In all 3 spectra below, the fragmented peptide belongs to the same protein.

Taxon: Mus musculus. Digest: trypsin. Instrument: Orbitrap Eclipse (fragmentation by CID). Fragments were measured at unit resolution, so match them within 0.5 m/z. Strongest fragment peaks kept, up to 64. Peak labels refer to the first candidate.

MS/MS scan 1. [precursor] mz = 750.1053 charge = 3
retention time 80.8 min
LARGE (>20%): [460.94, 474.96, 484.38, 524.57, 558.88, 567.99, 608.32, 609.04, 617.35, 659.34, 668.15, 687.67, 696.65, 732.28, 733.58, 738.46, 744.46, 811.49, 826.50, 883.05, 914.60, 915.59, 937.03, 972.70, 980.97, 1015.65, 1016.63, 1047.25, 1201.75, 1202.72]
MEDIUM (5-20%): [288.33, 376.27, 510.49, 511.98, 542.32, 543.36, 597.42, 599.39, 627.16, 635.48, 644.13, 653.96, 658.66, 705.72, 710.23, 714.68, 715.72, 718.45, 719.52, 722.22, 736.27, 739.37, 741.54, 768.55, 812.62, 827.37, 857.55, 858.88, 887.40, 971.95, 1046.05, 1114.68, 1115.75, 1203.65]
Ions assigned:
  288.33 y2+ +LR
  484.38 y4+ +PV
  597.42 y5+ +L
  744.46 y6+ +F
  857.55 y7+ +I
  914.60 y8+ +G
  1015.65 y9+ +T
  1114.68 y10+ +V
  1201.75 y11+ +S
  719.52 y13++ +HV
  542.32 b3+ +(+229.16)-IAQ
  811.49 b6+ +PGD
  474.96 b7++ +H
  524.57 b8++ +V
  567.99 b9++ +S
  617.35 b10++ +V
  668.15 b11++ +T
  696.65 b12++ +G
  826.50 b14++ +IF
  883.05 b15++ +L
  980.97 b17++ +PV
  558.88 b9-H2O++
  608.32 b10-H2O++
  543.36 b3+ M+1
  915.59 y8+ M+1
  1016.63 y9+ M+1
Match: (+229.16)-IAQPGDHVSVTGIFLPVLR
Certainty: very high
Next best: -

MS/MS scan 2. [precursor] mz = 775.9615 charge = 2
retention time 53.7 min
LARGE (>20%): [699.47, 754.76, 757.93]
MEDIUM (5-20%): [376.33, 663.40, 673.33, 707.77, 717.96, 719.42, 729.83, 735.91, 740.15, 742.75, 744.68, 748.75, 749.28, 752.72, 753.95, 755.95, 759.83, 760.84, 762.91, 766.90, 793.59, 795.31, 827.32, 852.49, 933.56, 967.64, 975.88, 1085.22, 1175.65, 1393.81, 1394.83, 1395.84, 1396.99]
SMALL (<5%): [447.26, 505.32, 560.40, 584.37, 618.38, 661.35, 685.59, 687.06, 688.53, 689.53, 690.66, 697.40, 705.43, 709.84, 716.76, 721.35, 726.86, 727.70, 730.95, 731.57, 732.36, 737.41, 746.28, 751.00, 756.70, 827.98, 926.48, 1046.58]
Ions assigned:
  376.33 y1+ +K(+229.16)
  505.32 y2+ +E
  618.38 y3+ +I
  852.49 y5+ +YA
  967.64 y6+ +D
  719.42 y8++ +LK(+229.16)
  584.37 b3+ +(+42.01)-ALK(+229.16)
  699.47 b4+ +D
  933.56 b6+ +YA
  1046.58 b7+ +I
  1175.65 b8+ +E
  766.90 parent-H2O++
Match: (+42.01)-ALK(+229.16)DYAIEK(+229.16)
Certainty: very high
Next best: -

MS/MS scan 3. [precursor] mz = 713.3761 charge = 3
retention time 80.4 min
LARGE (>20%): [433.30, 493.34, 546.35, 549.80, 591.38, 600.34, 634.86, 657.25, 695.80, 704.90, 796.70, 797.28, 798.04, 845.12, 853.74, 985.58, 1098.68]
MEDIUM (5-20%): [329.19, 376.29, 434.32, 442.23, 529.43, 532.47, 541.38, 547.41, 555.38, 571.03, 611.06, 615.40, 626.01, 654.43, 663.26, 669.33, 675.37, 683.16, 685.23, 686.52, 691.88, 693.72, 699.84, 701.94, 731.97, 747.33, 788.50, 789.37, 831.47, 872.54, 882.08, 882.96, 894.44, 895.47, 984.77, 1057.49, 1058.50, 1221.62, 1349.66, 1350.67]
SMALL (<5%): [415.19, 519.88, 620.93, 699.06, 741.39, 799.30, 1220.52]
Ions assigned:
  376.29 y1+ +K(+229.16)
  433.30 y2+ +G
  546.35 y3+ +L
  675.37 y4+ +E
  541.38 y7++ +YEN
  747.33 b4+
  894.44 b5+ +F
  1057.49 b6+ +Y
  1220.52 b7+ +Y
  611.06 b7++
  1349.66 b8+ +E
  797.28 b10++ +NE
  853.74 b11++ +L
  882.08 b12++ +G
  415.19 y2-H2O+
  872.54 y12-H2O++
  600.34 b3-H2O+
  434.32 y2+ M+1
  547.41 y3+ M+1
  895.47 b5+ M+1
  1058.50 b6+ M+1
  1350.67 b8+ M+1
Match: (+229.16)-FLQEFYYENELGK(+229.16)
Certainty: very high
Next best: -

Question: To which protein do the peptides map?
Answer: DNA replication licensing factor MCM7 (Mcm7, Q61881).

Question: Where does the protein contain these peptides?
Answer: ALKDYAIEK (2-10), FLQEFYYENELGK (16-28), IAQPGDHVSVTGIFLPVLR (264-282).

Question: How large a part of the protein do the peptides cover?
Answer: A total of 41 of 719 residues (6%).